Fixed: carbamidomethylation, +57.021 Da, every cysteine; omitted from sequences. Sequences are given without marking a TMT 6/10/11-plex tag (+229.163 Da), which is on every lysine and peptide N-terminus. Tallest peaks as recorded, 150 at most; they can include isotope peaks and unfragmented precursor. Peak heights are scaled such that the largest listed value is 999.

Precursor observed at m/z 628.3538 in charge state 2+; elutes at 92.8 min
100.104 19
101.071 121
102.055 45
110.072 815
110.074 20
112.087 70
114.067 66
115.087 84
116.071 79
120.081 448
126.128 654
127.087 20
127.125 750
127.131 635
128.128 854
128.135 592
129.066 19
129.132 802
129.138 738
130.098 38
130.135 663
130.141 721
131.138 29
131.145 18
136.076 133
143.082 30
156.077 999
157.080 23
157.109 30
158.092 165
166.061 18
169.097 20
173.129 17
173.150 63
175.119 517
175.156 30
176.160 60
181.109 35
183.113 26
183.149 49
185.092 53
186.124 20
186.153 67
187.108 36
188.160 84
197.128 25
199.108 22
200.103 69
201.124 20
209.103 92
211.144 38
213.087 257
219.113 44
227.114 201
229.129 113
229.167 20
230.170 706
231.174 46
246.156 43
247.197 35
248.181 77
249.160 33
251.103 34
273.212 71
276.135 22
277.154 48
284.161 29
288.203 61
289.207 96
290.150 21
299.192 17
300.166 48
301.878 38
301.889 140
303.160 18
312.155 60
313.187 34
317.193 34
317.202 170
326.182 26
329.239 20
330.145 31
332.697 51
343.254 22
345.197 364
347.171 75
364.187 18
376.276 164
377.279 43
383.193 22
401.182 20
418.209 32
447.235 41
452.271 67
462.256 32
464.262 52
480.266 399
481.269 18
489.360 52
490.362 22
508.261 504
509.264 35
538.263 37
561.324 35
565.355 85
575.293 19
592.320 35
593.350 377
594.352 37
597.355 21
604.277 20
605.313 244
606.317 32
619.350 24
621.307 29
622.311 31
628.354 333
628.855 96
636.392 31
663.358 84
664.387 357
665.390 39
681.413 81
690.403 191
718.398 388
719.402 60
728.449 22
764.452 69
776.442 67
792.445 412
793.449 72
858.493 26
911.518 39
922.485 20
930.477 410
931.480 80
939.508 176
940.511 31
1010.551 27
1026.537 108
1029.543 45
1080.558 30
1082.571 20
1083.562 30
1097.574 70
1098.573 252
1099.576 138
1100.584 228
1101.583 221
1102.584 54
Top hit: SYLAQFAAR - 99%
Mods: only the fixed ones
Chemical formula: C55[13C]4H91N14[15N]O15
Precursor error: +0.5 ppm
Explained intensity: 59%
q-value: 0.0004
Protein match: Eukaryotic translation initiation factor 4 gamma 2 (Eif4g2, Q62448)
Location: 640-648
Observed mass: 1254.693 Da
Residues the ladder does not order: none
Annotated peaks: y1 +R at 175.119; y2 +A at 246.156; y3 +A at 317.193; y4 +F at 464.262; y5 +Q at 592.320; y6 +A at 663.358; y7 +L at 776.442; b1 +S at 317.202; b2 +Y at 480.266; b3 +L at 593.350; b4 +A at 664.387; b5 +Q at 792.445; b6 +F at 939.508; b7 +A at 1010.551; y1-H2O at 157.109; y1-NH3 at 158.092; y2-NH3 at 229.129; y3-NH3 at 300.166; y4-NH3 at 447.235; y5-NH3 at 575.293; b2-H2O at 462.256; b6-NH3 at 922.485; a1 at 289.207; a2 at 452.271; a3 at 565.355; a4 at 636.392; a5 at 764.452; a6 at 911.518; parent-H2O²⁺ at 619.350; parent²⁺ at 628.354; int FAA at 290.150; int LAQ at 313.187; int AQF at 347.171; int AQFA at 418.209; immonium Q at 101.071; immonium R-NH3 at 112.087; immonium F at 120.081; immonium Y at 136.076; tag ion at 230.170; reporter ion at 126.128; reporter ion at 127.125; reporter ion at 127.131; reporter ion at 128.128; reporter ion at 128.135; reporter ion at 129.132; reporter ion at 129.138; reporter ion at 130.135; reporter ion at 130.141; reporter ion at 131.138; reporter ion at 131.145; tag ion+i at 231.174; b2+i at 481.269; b3+i at 594.352; parent²⁺+i at 628.855; b4+i at 665.390; b5+i at 793.449; b6+i at 940.511

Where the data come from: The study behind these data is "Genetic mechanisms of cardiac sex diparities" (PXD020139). Sample species: Mus musculus. Digestion: trypsin. Precursors were fragmented using HCD; instrument: Q Exactive HF.